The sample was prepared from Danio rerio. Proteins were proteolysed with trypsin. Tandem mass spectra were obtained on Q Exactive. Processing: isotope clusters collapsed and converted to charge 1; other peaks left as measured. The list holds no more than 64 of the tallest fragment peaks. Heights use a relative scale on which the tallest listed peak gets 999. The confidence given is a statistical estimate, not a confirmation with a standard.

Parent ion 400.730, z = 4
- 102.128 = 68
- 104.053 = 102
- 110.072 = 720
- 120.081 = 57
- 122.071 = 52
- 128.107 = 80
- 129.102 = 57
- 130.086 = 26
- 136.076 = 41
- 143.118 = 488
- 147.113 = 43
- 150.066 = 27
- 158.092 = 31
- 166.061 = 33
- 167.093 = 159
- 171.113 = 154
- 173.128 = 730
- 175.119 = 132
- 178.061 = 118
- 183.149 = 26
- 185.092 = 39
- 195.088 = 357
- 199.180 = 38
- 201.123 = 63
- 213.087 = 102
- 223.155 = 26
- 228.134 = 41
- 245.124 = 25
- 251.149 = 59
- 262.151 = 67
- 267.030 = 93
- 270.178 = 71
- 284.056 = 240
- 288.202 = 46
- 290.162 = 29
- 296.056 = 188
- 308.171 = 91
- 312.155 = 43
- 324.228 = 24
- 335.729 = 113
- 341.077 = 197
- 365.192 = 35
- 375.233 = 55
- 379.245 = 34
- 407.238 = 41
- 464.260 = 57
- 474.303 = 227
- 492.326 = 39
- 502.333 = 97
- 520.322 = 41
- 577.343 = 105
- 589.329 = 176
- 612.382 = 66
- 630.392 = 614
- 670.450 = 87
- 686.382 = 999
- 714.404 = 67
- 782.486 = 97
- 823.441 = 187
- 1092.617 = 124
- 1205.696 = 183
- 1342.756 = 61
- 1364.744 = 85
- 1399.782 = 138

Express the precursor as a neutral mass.
1598.891 Da, from (m/z − 1.00728) × 4.

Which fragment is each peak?
| m/z | ion |
|---|---|
| 175.119 | y1 +R |
| 262.151 | y2 +S |
| 375.233 | y3 +I |
| 474.303 | y4 +V |
| 589.329 | y5 +D |
| 686.382 | y6 +P |
| 823.441 | y7 +H |
| 1092.617 | y10 +GVL |
| 1205.696 | y11 +L |
| 1342.756 | y12 +H |
| 1399.782 | y13 +G |
| 201.123 | b2 +SI |
| 158.092 | y1-NH3 |
| 245.124 | y2-NH3 |
| 173.128 | a2 |
| 143.118 | int. IG-CO |
| 167.093 | int. GH-CO |
| 171.113 | int. IG |
| 185.092 | int. PD-CO |
| 195.088 | int. GH |
| 213.087 | int. PD |
| 223.155 | int. HL-CO |
| 251.149 | int. HL |
| 308.171 | int. IGH |
| 312.155 | int. PDV |
| 365.192 | int. GHLG |
| 407.238 | int. HLGV |
| 110.072 | imm. H |

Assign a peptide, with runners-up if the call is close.
SIGHLGVLHPDVISR (prob. 99%)

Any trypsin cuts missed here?
No.

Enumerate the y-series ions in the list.
y1, y2, y3, y4, y5, y6, y7, y10, y11, y12 and y13.

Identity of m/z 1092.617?
The peak at m/z 1092.617 is the ion y10, which here means the last 10 residues (GVLHPDVISR), charge 1+.

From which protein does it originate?
Phenylalanine--tRNA ligase beta subunit (farsb, Q5RKM6), residues 558 to 572.